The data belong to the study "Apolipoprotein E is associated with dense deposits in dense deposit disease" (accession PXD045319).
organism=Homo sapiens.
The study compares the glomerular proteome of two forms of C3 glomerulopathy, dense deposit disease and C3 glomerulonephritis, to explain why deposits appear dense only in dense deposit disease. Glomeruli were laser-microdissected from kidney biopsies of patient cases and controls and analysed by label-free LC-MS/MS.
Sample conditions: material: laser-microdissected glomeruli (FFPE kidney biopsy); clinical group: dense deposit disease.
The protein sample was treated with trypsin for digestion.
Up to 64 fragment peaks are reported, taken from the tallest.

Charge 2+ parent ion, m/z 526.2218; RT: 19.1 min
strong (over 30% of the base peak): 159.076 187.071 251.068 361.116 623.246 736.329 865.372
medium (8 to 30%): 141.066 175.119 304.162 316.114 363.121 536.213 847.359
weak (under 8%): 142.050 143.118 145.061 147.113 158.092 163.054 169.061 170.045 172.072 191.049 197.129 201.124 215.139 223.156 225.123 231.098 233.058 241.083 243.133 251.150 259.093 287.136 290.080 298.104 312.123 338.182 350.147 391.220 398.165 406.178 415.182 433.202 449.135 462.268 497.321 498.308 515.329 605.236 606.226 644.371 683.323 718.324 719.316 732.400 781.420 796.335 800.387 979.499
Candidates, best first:
#1 GEELSCEER (high, 99%)
Modifications: none
Intensity explained: 71%
Cleavages seen: 7 of 8
Protein match: 14-3-3 protein sigma (SFN, P31947)
Observed mass: 1050.429 Da
Residues the ladder does not order: G1-E2
Fragment assignments:
- y_1-NH3, 158.092
- a_2, 159.076
- int(SC-CO), 163.054
- b_2-H2O, 169.061
- y_1, 175.119
- b_2, 187.071
- int(SC), 191.049
- int(LS), 201.124
- int(EL-CO), 215.139
- int(EL-H2O), 225.123
- int(EE-CO), 231.098
- int(CE), 233.058
- int(EE-H2O), 241.083
- int(EL), 243.133
- int(EE), 259.093
- y_2-NH3, 287.136
- b_3-H2O, 298.104
- y_2, 304.162
- y_5^2+, 312.123
- b_3, 316.114
- y_3, 433.202
- int(SCEE), 449.135
- y_4, 536.213
- y_5-H2O, 605.236
- y_5, 623.246
- y_6-H2O, 718.324
- y_6, 736.329
- y_7-H2O, 847.359
- y_7, 865.372